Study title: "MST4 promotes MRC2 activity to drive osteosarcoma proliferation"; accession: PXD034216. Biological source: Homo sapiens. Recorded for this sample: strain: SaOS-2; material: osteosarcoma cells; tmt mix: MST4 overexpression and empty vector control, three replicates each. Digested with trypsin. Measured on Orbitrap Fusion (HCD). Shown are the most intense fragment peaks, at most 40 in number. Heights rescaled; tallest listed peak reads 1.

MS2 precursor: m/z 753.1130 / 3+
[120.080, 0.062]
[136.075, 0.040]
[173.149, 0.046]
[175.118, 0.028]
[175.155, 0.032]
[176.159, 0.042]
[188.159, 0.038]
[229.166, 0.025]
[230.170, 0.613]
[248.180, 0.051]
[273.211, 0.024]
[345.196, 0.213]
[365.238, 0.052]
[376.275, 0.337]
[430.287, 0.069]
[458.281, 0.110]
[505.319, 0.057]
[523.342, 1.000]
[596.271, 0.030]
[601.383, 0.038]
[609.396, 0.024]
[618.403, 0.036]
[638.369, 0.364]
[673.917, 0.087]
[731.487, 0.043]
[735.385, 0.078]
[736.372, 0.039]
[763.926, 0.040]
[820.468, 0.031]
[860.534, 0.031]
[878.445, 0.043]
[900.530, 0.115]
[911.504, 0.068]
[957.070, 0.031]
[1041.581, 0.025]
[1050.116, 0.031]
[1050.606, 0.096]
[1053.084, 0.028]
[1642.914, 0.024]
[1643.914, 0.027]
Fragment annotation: 230.170 is whole tag, 345.196 is b1, 376.275 is y1, 430.287 is a2, 458.281 is b2, 505.319 is y2, 609.396 is y6++, 618.403 is y3, 673.917 is y7++, 731.487 is y4, 763.926 is b10++, 820.468 is b11++, 860.534 is y5, 900.530 is y12++, 911.504 is b7, 957.070 is y13++
Ranking:
  [TMT6plex]-DLPGALDEK[TMT6plex]ELIEK[TMT6plex] - confident
Modified residues: a TMT 6/10/11-plex tag on the N-terminus, a TMT 6/10/11-plex tag on K9 and a TMT 6/10/11-plex tag on K14
Chemical formula: C93[13C]12H176N19[15N]3O31
Monoisotopic mass: 2256.3185 Da
Error: -0.6 ppm
Intensity explained: 46%
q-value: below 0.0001
Protein: ADP-ribosylation factor-like protein 8A (ARL8A, Q96BM9)
Species: Homo sapiens
Neutral mass: 2256.317 Da
Residues whose order the peaks leave open: P3-D7